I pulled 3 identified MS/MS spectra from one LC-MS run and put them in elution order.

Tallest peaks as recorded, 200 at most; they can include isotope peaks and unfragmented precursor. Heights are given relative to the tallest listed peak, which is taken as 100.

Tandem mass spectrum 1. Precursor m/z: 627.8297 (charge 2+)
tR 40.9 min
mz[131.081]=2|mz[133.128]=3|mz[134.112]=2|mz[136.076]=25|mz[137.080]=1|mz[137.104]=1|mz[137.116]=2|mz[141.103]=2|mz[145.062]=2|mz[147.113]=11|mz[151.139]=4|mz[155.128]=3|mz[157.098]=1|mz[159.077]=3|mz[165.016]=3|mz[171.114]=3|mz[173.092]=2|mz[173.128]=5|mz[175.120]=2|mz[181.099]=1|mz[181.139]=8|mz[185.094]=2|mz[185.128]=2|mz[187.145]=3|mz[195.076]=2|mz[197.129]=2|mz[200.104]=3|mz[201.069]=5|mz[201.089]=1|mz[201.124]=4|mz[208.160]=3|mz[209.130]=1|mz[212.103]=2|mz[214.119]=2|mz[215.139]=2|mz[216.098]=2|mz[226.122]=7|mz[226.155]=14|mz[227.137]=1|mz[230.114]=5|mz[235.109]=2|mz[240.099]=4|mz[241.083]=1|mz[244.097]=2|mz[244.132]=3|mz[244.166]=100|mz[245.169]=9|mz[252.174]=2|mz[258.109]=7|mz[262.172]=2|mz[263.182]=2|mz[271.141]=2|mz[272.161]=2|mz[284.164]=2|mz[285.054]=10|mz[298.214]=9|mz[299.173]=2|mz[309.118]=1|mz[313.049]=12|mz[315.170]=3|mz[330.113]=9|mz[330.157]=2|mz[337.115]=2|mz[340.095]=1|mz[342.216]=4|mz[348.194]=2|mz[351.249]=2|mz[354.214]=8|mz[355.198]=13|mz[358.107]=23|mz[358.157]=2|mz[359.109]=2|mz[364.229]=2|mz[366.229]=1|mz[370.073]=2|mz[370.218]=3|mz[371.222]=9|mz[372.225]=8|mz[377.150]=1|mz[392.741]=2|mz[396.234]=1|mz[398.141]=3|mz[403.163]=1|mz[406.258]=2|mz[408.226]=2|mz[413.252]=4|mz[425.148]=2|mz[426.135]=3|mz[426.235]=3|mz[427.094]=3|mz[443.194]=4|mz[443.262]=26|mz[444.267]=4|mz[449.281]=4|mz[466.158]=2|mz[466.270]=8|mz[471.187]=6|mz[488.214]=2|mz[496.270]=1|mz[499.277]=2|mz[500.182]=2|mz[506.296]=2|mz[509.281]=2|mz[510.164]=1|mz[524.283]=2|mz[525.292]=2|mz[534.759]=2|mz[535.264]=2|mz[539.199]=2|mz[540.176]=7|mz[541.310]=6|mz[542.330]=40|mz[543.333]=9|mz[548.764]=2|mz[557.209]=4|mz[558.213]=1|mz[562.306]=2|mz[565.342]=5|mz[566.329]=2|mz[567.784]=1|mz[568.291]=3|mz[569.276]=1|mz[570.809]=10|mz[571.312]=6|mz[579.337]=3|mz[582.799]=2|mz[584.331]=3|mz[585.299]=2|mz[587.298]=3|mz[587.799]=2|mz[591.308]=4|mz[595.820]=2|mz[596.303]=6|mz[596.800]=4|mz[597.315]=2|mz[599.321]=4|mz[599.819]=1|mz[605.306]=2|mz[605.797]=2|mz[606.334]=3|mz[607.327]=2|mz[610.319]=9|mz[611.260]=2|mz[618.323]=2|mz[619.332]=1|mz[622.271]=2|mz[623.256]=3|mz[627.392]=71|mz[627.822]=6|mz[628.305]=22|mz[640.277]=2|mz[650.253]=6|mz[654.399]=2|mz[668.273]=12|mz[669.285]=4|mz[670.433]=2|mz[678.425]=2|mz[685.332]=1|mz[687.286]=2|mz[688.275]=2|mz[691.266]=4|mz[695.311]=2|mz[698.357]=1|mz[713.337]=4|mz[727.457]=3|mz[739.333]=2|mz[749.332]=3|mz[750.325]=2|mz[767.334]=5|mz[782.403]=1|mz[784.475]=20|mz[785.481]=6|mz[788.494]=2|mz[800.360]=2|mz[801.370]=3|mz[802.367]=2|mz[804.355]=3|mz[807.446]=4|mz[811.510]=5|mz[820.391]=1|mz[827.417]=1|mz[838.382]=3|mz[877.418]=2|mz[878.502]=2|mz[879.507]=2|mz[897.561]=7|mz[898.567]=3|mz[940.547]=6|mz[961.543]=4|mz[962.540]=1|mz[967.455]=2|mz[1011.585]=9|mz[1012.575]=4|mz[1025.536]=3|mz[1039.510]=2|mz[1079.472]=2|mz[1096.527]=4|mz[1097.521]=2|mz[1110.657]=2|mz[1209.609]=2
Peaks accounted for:
y1: 147.113
y2: 244.166
y4: 443.262
y5: 542.330
y6: 784.475
y6 2+: 392.741
y7: 897.561
y7 2+: 449.281
b2: 358.107
b3: 471.187
b4: 713.337
y2-H2O: 226.155
y2-NH3: 227.137
y3-H2O: 354.214
y3-NH3: 355.198
y4-NH3: 426.235
b2-H2O: 340.095
a1: 201.069
a2: 330.113
a3: 443.194
a4: 685.332
int(VA): 171.114
int(AQ): 200.104
int(VAQ): 299.173
int(K[+114.0429]V): 342.216
int(K[+114.0429]VA): 413.252
int(K[+114.0429]VAQ): 541.310
y2 M+1: 245.169
b2 M+1: 359.109
y4 M+1: 444.267
y5 M+1: 543.333
y6 M+1: 785.481
y7 M+1: 898.567
Proposed sequence: C[+125.0477]EIK[+114.0429]VAQPK (90%)
Observed mass: 1253.645 Da

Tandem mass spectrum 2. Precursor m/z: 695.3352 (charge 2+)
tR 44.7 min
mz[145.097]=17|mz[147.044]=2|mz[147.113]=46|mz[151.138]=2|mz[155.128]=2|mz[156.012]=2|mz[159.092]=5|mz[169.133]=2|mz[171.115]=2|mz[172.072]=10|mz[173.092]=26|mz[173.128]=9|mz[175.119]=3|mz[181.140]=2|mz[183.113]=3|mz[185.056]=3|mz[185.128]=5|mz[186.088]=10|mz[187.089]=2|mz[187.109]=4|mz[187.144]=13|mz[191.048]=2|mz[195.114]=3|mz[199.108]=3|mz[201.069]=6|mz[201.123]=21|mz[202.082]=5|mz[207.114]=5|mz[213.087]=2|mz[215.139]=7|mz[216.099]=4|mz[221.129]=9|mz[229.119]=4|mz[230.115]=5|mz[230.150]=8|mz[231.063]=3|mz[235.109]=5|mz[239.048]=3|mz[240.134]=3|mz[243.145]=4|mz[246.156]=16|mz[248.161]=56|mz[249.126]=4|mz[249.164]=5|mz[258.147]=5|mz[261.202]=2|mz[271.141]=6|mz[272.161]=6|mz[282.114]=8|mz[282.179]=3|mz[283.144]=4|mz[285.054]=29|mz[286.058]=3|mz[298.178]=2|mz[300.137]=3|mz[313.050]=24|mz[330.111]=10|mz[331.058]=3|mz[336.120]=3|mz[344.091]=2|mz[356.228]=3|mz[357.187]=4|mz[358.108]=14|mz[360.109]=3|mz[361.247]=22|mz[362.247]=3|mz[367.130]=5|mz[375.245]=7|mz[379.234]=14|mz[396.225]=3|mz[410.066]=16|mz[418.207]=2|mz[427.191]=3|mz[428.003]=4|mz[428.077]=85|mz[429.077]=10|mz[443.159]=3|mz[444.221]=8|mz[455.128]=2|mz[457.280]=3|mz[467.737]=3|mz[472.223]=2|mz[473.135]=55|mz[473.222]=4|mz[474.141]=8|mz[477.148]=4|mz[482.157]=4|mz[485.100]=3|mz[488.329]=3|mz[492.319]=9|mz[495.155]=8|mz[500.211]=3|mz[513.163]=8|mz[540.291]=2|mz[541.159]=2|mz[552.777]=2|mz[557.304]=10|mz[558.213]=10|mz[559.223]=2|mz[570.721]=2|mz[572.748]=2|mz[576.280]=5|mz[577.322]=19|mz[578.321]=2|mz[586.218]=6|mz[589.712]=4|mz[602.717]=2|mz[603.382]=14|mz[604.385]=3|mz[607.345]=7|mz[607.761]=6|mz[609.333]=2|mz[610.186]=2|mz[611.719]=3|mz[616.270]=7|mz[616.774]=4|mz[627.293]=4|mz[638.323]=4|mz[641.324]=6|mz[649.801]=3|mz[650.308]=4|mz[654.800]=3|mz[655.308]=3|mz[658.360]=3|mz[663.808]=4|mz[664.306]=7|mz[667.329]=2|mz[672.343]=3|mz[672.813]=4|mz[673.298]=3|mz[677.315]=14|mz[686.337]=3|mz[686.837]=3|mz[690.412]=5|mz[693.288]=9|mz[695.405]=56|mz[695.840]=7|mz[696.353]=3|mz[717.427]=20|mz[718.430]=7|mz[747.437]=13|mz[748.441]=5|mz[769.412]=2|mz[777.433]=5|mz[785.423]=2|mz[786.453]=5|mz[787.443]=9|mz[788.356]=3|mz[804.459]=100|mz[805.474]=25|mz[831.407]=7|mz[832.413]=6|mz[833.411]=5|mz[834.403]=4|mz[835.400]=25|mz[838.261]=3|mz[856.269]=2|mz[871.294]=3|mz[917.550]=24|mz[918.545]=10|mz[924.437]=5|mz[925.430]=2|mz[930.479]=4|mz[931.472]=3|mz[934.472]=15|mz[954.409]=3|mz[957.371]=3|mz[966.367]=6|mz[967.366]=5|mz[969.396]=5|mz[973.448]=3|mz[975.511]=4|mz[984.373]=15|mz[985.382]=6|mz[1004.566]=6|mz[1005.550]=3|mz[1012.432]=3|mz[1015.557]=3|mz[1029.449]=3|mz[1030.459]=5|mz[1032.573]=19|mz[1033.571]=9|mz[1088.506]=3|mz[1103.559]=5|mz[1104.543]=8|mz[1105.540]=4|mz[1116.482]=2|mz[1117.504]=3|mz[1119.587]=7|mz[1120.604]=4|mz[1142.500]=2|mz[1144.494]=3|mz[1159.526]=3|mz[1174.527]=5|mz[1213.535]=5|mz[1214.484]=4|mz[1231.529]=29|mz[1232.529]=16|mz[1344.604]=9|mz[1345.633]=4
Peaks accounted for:
y1: 147.113
y2: 248.161
y3: 361.247
y4: 603.382
y5: 717.427
y6: 804.459
y7: 917.550
y8: 1032.573
b2: 358.108
b3: 473.135
b4: 586.218
y2-H2O: 230.150
y6-H2O: 786.453
b3-H2O: 455.128
a1: 201.069
a2: 330.111
precursor-H2O 2+: 686.337
int(SNK[+114.0429]): 444.221
int(K[+114.0429]LT): 457.280
int(ISNK[+114.0429]): 557.304
y2 M+1: 249.164
y3 M+1: 362.247
b3 M+1: 474.141
y4 M+1: 604.385
precursor-H2O 2+ M+1: 686.837
y5 M+1: 718.430
y8 M+1: 1033.571
Proposed sequence: C[+125.0477]EDISNK[+114.0429]LTK (90%)
Protein's organism: Homo sapiens
Observed mass: 1388.656 Da

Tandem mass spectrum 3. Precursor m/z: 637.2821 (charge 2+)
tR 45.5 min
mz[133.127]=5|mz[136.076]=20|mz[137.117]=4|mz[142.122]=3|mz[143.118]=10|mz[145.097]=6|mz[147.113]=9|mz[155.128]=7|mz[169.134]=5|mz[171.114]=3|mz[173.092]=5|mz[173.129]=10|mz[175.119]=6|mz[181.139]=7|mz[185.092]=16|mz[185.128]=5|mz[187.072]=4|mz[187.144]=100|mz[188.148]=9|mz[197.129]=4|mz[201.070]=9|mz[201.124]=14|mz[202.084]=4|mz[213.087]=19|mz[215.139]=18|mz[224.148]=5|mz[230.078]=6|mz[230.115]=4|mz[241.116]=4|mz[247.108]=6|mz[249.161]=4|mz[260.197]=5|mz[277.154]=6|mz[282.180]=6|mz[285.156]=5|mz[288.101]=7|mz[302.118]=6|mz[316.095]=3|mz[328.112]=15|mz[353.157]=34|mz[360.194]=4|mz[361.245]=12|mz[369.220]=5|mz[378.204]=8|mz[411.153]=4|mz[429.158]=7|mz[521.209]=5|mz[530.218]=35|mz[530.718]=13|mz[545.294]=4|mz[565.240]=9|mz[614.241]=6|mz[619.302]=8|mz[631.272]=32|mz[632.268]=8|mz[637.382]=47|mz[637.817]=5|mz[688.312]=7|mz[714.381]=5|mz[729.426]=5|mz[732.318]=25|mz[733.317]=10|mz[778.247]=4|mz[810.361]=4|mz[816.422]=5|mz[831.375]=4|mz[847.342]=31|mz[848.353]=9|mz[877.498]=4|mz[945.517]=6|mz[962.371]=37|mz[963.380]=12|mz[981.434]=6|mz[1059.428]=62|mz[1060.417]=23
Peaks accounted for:
y1: 175.119
y4: 631.272
y5: 732.318
y6: 847.342
y7: 962.371
y8: 1059.428
y8 2+: 530.218
b2: 215.139
y4-NH3: 614.241
y8-H2O 2+: 521.209
b2-H2O: 197.129
a2: 187.144
int(PD-CO): 185.092
int(PD): 213.087
int(PDD): 328.112
a2 M+1: 188.148
y8 2+ M+1: 530.718
y5 M+1: 733.317
y7 M+1: 963.380
Proposed sequence: TIPDDTPMC[+125.0477]R (90%)
Protein's organism: Homo sapiens
Observed mass: 1272.550 Da

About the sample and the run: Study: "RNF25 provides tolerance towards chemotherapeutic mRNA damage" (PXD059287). Biological source: Homo sapiens. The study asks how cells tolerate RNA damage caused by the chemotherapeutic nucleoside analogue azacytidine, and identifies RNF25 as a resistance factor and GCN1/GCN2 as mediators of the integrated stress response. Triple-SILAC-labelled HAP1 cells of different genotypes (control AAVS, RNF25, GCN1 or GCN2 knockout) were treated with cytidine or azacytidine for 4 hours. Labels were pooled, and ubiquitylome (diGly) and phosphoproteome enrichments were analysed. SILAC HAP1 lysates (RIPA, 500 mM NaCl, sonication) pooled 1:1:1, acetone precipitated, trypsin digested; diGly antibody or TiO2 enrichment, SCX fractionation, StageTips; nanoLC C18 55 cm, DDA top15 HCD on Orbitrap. Sample details: strain: HAP1; material: cells; dose: 5 µM; time: 4 hours; extract: diGly (ubiquitin remnant) peptide enrichment. enzyme=trypsin. Spectra were recorded on Q Exactive Plus using HCD fragmentation.